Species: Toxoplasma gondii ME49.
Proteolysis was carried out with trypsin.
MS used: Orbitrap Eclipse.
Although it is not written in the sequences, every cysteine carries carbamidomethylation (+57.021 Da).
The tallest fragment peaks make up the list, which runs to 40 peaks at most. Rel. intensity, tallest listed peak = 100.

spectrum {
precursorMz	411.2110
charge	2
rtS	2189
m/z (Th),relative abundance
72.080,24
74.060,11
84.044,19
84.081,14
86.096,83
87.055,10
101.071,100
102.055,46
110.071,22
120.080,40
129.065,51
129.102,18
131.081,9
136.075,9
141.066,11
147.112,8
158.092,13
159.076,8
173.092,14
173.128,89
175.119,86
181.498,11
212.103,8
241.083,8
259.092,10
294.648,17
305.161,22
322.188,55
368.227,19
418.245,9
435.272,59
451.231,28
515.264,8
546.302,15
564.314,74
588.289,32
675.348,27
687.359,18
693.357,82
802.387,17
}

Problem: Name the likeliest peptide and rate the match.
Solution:
1) GAEELFR - 0.99

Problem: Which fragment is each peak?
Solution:
84.044  immonium E-H2O
86.096  immonium L/I
101.071  a2
102.055  immonium E
120.080  immonium F
129.065  b2
158.092  y1-NH3
175.119  y1
241.083  int. EE-H2O
259.092  int. EE
305.161  y2-NH3
322.188  y2
418.245  y3-NH3
435.272  y3
546.302  y4-H2O
564.314  y4
675.348  y5-H2O
693.357  y5

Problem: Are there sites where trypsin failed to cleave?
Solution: Count: 0.